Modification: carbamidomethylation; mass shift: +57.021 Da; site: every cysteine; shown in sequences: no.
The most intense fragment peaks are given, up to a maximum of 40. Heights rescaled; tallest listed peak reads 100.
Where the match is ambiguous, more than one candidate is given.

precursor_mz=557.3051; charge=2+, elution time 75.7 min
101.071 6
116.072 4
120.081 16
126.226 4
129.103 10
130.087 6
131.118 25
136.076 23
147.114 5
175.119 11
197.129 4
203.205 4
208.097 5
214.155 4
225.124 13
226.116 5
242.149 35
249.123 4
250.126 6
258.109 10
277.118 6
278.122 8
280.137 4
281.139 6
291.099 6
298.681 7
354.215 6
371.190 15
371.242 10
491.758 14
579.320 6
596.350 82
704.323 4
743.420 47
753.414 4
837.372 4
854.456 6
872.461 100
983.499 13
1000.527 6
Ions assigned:
ion	m/z
y1 +R	175.119
y3 +PV	371.242
y5 +PQ	596.350
y5++	298.681
y6 +F	743.420
y7 +E	872.461
y8 +Q	1000.527
b2 +LQ	242.149
b3 +E	371.190
y3-NH3	354.215
y5-NH3	579.320
y7-H2O	854.456
y8-NH3	983.499
y8-H2O++	491.758
b2-NH3	225.124
a2	214.155
int. PV	197.129
int. EF-CO	249.123
int. QE	258.109
int. EF	277.118
imm(Q)	101.071
imm(F)	120.081
Assignment: LQEFPQPVR
P(correct): 99%
Modifications: none; Molecular formula: C51H80N14O14; Calculated monoisotopic mass: 1112.5978 Da; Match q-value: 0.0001; Taxon: Saccharomyces cerevisiae; Precursor neutral mass: 1112.596 Da

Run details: The material is from Saccharomyces cerevisiae. The sample: material: mitochondria. Enzyme: trypsin. Acquisition instrument: Orbitrap Exploris 480.